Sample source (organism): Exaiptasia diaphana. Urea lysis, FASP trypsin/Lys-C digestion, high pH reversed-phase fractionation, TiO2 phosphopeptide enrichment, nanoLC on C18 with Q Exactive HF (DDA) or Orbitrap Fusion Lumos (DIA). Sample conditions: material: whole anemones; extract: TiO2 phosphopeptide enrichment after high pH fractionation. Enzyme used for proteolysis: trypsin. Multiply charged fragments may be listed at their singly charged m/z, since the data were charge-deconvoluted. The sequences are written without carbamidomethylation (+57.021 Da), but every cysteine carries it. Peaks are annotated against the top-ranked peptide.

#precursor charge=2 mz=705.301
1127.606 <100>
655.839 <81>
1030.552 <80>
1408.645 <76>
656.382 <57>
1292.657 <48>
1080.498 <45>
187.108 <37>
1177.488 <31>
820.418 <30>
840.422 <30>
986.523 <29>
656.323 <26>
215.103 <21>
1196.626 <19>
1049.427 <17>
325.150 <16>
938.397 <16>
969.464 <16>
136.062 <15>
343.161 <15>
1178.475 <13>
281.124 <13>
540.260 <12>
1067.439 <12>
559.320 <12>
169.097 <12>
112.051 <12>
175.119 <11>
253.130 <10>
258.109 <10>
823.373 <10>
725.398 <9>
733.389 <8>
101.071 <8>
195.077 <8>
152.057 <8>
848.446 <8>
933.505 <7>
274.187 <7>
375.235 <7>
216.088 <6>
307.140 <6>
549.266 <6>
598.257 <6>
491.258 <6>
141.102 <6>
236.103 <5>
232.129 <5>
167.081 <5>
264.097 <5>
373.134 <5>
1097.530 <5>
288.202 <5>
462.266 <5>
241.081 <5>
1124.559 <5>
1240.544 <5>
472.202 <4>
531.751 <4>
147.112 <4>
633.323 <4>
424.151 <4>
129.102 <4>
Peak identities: 175.119 is y1 | 288.202 is y2 | 375.235 is y3 | 462.266 is y4 | 559.320 is y5 | 823.373 is y7 | 938.397 is y8 | 1067.439 is y9 | 598.257 is y10^2 | 215.103 is b2 | 343.161 is b3 | 472.202 is b4 | 725.398 is y7-H3PO4 | 840.422 is y8-H3PO4 | 969.464 is y9-H3PO4 | 1049.427 is y9-H2O | 1097.530 is y10-H3PO4 | 1177.488 is y10-H2O | 1178.475 is y10-NH3 | 549.266 is y10-H3PO4^2 | 325.150 is b3-H2O | 187.108 is a2 | 373.134 is internal-QED | 101.071 is immonium Q
Best match: DVQEDS[+79.9663]PPSSLR
Assignment confidence: 99%
Other possibilities: n/a
Calculated mass: 1408.5872 Da; Matched intensity: 28%; Bonds covered: 9 of 11; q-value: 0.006; Protein: Death domain-containing protein (A0A913XQ14); Protein positions: 329-340